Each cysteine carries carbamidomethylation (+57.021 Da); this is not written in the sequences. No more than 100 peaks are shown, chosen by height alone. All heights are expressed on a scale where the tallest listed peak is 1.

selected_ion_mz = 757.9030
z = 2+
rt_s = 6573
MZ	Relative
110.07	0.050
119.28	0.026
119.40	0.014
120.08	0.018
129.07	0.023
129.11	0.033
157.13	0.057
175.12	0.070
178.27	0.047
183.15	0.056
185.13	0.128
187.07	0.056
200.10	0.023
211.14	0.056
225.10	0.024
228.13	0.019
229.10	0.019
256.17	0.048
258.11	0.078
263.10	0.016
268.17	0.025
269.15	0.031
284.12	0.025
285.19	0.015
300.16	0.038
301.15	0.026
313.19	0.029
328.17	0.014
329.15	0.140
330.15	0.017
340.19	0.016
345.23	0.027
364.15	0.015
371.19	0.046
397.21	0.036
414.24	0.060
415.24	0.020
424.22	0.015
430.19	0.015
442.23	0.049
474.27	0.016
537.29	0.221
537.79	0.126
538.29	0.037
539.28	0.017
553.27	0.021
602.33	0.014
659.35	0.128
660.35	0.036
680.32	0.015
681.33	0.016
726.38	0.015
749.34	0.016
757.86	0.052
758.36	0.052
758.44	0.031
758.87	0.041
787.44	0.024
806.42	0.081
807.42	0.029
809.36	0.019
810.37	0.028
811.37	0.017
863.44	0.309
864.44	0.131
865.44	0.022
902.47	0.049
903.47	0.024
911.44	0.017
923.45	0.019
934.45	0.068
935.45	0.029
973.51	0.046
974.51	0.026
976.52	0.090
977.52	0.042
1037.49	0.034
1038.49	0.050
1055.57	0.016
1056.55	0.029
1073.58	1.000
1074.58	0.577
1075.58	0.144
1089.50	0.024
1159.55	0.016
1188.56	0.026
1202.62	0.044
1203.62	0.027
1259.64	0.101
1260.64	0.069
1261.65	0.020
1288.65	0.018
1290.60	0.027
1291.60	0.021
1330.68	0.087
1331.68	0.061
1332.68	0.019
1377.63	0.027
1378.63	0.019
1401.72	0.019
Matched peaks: 175.12 = y1 | 345.23 = y3 | 474.27 = y4 | 602.33 = y5 | 659.35 = y6 | 806.42 = y7 | 863.44 = y8 | 976.52 = y9 | 1073.58 = y10 | 537.29 = y10++ | 1202.62 = y11 | 1259.64 = y12 | 1330.68 = y13 | 1401.72 = y14 | 185.13 = b2 | 256.17 = b3 | 313.19 = b4 | 442.23 = b5 | 539.28 = b6 | 1055.57 = y10-H2O | 1056.55 = y10-NH3 | 424.22 = b5-H2O | 157.13 = a2 | 285.19 = a4 | 414.24 = a5 | 129.07 = internal AG | 183.15 = internal PL-CO | 187.07 = internal GE | 200.10 = internal AAG | 211.14 = internal PL | 258.11 = internal QE | 268.17 = internal PLG | 284.12 = internal GEP | 300.16 = internal EAV | 329.15 = internal QEA | 340.19 = internal EPL | 397.21 = internal GEPL | 415.24 = internal PLGF | 120.08 = immonium F | 330.15 = internal QEA M+1 | 537.79 = y10++ M+1 | 538.29 = y10++ M+2 | 660.35 = y6 M+1 | 807.42 = y7 M+1 | 864.44 = y8 M+1 | 865.44 = y8 M+2 | 977.52 = y9 M+1 | 1074.58 = y10 M+1 | 1075.58 = y10 M+2 | 1203.62 = y11 M+1 | 1260.64 = y12 M+1 | 1261.65 = y12 M+2 | 1331.68 = y13 M+1 | 1332.68 = y13 M+2
Peptide call: IAAGEPLGFGQEAVR - 0.99
Modified residues: none | Calculated mass: 1513.7889 Da | Precursor error: +1.7 ppm | Intensity explained: 78% | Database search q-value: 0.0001 | From protein: propionyl-CoA carboxylase (pccA, Q2K830) | Protein's organism: Rhizobium etli | Neutral mass: 1513.791 Da

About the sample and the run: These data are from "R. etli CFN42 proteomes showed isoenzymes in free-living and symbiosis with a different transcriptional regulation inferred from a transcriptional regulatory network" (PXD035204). The sample derives from Rhizobium etli CFN 42. Experimental condition: strain: CFN42; material: free-living cells; setting: free-living culture; time: 6 h growth; medium: minimal medium with ammonium chloride and succinate. Proteins were proteolysed with trypsin. For these measurements the instrument was LTQ and fragmentation was done by HCD.